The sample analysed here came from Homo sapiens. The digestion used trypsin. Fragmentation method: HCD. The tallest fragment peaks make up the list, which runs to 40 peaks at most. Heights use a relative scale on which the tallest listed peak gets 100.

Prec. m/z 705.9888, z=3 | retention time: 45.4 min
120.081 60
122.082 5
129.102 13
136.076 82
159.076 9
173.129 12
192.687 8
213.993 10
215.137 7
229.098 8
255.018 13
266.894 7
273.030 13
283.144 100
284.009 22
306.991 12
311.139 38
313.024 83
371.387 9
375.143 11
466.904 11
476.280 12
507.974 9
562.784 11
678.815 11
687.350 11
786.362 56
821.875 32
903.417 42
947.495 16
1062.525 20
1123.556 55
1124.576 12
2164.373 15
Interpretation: FYYASGAMYDGEWVSNKK, 90%
Modifications: none; Formula: C98H134N22O29S; Calculated monoisotopic mass: 2114.9408 Da; Precursor error: +1.8 ppm; Explained intensity: 59%; Backbone bonds with an ion: 7 of 17
Peak identities:
mz,ion
120.081,immonium F
129.102,y1-18
136.076,immonium Y
159.076,int AS
283.144,a2
311.139,b2
476.280,y4
678.815,y11^2
786.362,y14^2
821.875,y15^2
903.417,y16^2
947.495,y8
1062.525,y9